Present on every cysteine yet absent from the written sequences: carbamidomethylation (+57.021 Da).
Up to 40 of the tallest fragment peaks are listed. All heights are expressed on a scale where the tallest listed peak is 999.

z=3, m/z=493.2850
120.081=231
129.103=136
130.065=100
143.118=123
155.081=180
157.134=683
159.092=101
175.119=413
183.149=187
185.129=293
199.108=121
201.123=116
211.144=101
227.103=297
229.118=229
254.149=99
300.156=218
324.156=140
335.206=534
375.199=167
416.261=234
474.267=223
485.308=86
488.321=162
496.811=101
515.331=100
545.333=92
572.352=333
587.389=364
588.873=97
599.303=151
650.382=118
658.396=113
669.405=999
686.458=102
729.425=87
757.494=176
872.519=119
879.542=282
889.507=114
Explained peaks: 175.119 y1, 416.261 y4, 515.331 y5, 572.352 y6, 669.405 y7, 335.206 y7^2, 879.542 y9, 185.129 b2, 599.303 b6, 157.134 a2, 155.081 internal PG, 183.149 internal PL-28, 199.108 internal PE-28, 211.144 internal PL, 227.103 internal PE, 254.149 internal PGV, 324.156 internal PEP
Best candidate: AITSPEPLPGVAAVR
Confidence: firm
Alternatives: n/a
Calculated monoisotopic mass: 1476.8300 Da
Intensity explained: 60%
Cleavages seen: 7 of 14
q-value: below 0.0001
From protein: Trehalose 6-phosphate phosphatase (otsB, Q0RB68)
Protein's organism: Frankia alni
Observed mass: 1476.833 Da
Probably mixed in: LDAVVVTLR, charge 2, m/z 493.30; its peaks: 229.118 b2, 300.156 b3, 488.321 y4, 587.389 y5, 686.458 y6, 757.494 y7, 872.519 y8

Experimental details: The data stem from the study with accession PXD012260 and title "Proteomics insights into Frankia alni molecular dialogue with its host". Sample origin: Frankia alni ACN14a. Recorded for this sample: strain: ACN14a. The proteins were cleaved with trypsin. Run on Q Exactive.